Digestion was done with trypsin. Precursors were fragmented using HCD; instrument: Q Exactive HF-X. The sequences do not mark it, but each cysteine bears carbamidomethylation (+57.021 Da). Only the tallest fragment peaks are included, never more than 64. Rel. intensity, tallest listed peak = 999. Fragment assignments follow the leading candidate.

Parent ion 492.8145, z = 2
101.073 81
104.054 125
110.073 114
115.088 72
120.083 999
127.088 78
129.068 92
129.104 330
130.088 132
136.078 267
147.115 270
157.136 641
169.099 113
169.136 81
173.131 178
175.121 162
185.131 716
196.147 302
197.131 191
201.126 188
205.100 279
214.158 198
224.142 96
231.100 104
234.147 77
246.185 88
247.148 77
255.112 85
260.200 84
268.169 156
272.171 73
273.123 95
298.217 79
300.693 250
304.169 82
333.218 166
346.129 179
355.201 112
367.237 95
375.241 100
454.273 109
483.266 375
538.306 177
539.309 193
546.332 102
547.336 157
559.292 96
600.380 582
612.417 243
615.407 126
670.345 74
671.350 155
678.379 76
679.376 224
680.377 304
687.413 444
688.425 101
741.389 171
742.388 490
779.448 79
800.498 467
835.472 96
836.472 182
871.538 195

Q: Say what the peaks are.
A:
y1	147.115
y2	234.147
y3	333.218
y6	600.380
y6^2	300.693
y7	687.413
y8	800.498
y9	871.538
b2	185.131
b3	298.217
y1-H2O	129.104
y1-NH3	130.088
b4-H2O	367.237
a2	157.136
int(PAV)	268.169
int(SPAV)	355.201
int(PAVVS)	454.273

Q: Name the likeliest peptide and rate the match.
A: LALSPAVVSK - 0.99